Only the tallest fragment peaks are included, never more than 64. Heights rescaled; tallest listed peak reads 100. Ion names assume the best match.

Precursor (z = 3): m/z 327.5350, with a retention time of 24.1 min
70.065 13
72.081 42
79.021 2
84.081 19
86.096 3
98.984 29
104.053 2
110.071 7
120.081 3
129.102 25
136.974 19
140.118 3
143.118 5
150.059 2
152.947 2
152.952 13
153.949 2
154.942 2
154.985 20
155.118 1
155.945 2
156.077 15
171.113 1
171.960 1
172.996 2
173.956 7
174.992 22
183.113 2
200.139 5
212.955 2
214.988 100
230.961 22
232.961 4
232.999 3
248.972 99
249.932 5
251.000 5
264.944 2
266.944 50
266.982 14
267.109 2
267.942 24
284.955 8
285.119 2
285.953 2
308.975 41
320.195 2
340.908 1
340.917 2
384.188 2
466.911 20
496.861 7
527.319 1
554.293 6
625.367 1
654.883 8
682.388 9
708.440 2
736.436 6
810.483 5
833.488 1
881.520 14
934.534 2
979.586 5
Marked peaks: {"y1 +H": 156.08, "y2 +E": 285.12, "y3 +V": 384.19, "y5 +GL": 554.29, "y6 +K": 682.39, "y7 +K": 810.48, "y8 +A": 881.52, "b2 +VA": 171.11, "y2-18": 267.11, "a2": 143.12, "V immonium": 72.08, "K-17 immonium": 84.08, "L/I immonium": 86.10, "H immonium": 110.07}
Best match: VAKKGLVEH
Confidence in the match: fairly high, 90%
PTMs: none | Elemental formula: C44H77N13O12 | Monoisotopic mass: 979.5815 Da | Bonds covered: 7 of 8 | Taxon: Homo sapiens | Observed mass: 979.583 Da

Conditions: Species in the dataset: Homo sapiens and Human immunodeficiency virus 1. Sample details: strain: CD4.221-C*12:02; material: B lymphoblastoid cells; treatment: HIV-1 NL4-3 PolV472A infection; genotype: virus Pol V472A mutant; time: 3 days post infection; extract: HLA class I peptides (W6/32 immunoprecipitation); fraction: even fraction pool. Digestion protocol: none (no protease). Mass spectrometer used: Q Exactive HF.